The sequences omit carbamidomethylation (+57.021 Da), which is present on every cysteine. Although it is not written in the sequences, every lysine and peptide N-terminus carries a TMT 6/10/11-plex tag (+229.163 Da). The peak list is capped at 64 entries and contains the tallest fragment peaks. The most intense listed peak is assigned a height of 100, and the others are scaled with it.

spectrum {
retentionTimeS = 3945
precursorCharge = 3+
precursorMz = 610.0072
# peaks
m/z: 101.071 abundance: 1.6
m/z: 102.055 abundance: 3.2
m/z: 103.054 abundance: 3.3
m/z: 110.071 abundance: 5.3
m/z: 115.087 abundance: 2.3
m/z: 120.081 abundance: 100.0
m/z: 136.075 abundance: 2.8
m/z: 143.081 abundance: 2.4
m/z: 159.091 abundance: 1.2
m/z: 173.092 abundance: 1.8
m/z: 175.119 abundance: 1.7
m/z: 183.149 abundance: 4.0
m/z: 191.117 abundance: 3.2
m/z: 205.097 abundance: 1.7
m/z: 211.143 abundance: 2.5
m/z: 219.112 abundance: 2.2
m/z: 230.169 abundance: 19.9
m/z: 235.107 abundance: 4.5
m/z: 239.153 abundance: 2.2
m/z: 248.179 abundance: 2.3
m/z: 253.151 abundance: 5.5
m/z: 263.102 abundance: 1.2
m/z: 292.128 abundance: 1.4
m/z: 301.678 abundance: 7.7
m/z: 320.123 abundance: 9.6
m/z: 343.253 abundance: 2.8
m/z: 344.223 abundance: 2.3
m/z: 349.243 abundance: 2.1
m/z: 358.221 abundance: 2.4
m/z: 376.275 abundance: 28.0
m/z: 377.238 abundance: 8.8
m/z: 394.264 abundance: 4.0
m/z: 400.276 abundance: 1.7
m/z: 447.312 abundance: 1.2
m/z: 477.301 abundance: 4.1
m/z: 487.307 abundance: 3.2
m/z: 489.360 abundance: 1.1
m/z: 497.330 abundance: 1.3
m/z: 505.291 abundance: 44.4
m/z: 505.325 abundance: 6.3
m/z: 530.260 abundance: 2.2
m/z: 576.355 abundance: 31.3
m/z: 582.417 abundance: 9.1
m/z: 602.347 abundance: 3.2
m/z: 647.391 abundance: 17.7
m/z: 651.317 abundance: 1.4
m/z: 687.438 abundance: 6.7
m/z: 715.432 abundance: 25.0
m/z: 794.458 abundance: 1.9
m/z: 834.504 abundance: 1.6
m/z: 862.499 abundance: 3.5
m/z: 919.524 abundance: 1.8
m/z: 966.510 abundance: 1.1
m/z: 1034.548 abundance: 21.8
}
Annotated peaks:
101.071	immonium Q
102.055	immonium E
115.087	internal AA-CO
120.081	immonium F
143.081	internal AA
183.149	internal PL-CO
191.117	internal FA-CO
205.097	internal FG
211.143	internal PL
219.112	internal FA
230.169	intact tag
235.107	internal DF-CO
263.102	internal DF
320.123	internal FGD
349.243	a_1
376.275	y_1
377.238	b_1
477.301	a_2
487.307	y_2-H2O
505.291	b_2
530.260	internal PLFGD
576.355	y_3
602.347	b_3
647.391	y_4
687.438	a_4
715.432	b_4
794.458	y_5
834.504	a_5
862.499	b_5
919.524	b_6
966.510	y_7
1034.548	b_7
Putative IDs:
1. FQPLFGDFAAEK (99%)
Modified residues: only the fixed ones; Monoisotopic mass: 1826.9973 Da; Mass error: +1.4 ppm; Explained intensity: 84%; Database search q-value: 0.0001; Source protein: Ribosome biogenesis regulatory protein homolog (RRS1, Q15050); Measured neutral mass: 1827.000 Da; Residues the ladder does not order: A10-E11

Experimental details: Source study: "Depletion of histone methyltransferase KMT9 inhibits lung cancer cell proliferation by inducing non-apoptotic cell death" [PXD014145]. The sample under study is from Homo sapiens. Recorded for this sample: strain: A549; material: cells; time: 3 days after transfection; medium: DMEM with 10% fetal calf serum; mixed conditions: siControl and siKMT9alpha knock-down, 4 replicates each. The proteins were cleaved with trypsin. Fragment spectra were generated by HCD and measured on Q Exactive.